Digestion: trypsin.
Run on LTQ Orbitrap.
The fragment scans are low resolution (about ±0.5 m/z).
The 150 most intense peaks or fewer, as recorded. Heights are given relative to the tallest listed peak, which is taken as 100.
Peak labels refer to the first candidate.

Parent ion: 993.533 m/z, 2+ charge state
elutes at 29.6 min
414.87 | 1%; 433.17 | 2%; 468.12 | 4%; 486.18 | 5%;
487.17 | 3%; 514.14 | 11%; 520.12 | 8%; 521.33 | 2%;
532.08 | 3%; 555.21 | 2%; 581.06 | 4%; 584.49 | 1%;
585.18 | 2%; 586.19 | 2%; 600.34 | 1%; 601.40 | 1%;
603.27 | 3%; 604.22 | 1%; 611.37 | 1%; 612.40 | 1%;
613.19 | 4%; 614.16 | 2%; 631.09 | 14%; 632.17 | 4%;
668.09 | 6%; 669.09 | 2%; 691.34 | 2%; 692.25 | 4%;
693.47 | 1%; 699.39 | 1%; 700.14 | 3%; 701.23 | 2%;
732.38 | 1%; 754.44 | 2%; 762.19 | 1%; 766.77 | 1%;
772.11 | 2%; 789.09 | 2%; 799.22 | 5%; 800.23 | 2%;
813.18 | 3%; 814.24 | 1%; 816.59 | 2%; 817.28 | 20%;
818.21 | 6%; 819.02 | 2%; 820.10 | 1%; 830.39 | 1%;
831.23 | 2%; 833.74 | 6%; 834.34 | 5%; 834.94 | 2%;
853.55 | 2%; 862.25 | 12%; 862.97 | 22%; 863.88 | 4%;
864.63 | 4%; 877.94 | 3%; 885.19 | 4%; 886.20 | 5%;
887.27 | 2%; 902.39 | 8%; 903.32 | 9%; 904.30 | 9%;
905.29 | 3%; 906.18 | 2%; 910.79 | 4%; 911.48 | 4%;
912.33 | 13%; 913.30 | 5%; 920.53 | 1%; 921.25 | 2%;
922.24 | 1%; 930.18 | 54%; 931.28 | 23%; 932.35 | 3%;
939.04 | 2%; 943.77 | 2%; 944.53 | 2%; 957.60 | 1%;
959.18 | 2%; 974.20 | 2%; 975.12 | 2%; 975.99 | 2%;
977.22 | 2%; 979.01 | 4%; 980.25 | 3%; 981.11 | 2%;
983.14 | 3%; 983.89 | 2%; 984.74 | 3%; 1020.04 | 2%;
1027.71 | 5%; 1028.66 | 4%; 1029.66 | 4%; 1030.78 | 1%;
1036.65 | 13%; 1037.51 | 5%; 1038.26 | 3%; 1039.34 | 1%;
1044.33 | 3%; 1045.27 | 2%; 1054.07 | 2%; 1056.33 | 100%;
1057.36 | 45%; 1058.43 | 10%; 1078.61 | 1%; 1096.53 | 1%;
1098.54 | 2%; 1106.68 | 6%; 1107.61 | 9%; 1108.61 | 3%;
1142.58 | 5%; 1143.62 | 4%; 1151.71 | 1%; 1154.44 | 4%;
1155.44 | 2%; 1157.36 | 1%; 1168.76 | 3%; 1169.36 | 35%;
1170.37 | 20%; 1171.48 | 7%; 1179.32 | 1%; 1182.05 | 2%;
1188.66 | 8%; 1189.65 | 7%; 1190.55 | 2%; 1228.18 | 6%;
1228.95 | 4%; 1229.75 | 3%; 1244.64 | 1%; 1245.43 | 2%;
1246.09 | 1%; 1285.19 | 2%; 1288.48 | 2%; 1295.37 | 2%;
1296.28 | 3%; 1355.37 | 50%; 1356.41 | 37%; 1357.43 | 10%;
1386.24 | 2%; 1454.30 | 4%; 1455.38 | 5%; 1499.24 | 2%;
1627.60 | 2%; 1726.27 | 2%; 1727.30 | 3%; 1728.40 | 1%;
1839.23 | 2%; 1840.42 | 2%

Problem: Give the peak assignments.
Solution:
514.14	b5-H2O
520.12	y9-H2O²⁺ or y9-NH3²⁺
532.08	b5
613.19	b6-H2O
614.16	b6-H2O 13C
631.09	b6
632.17	b6 13C
789.09	a7
799.22	b7-H2O
800.23	b7-H2O 13C
813.18	y7-NH3
814.24	y7-NH3 13C
817.28	b7
818.21	b7 13C
833.74	y14²⁺
862.25	y15²⁺
912.33	b8-H2O
913.30	b8-H2O 13C
930.18	b8
931.28	b8 13C
1038.26	y9-H2O
1056.33	y9
1057.36	y9 13C
1169.36	y10
1170.37	y10 13C
1355.37	y11
1356.41	y11 13C

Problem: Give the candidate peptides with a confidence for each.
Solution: {"VYGPDVWLPEETLQVLK": "confident"}

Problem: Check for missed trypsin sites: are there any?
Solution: There are none.

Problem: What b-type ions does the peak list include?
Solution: b5, b6, b7 and b8.